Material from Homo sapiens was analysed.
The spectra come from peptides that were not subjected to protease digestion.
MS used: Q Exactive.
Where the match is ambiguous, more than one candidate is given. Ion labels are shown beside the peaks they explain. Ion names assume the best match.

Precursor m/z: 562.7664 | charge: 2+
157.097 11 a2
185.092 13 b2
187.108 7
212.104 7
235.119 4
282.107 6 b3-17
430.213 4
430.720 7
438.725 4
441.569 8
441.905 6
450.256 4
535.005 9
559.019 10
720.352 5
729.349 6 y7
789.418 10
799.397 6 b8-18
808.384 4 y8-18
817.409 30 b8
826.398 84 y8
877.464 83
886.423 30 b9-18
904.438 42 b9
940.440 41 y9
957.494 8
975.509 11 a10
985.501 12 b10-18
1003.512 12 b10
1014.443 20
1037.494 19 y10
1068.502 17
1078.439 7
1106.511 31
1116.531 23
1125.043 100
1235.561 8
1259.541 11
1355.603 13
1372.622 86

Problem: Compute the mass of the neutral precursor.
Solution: 1123.518 Da [(m/z − 1.00728) × 2].

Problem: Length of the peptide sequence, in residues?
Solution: A total of 11 residues.

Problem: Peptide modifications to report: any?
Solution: No, none.

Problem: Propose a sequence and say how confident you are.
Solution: SPNPARGHSVC (confidence 99%)

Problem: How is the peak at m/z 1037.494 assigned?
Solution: What appears at m/z 1037.494 is y10, namely the last 10 residues (PNPARGHSVC), charge 1+.

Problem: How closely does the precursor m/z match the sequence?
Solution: Taking 562.7669 as the calculated m/z, the error equals -0.9 ppm.

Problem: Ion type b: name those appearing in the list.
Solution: b2, b8, b9 and b10.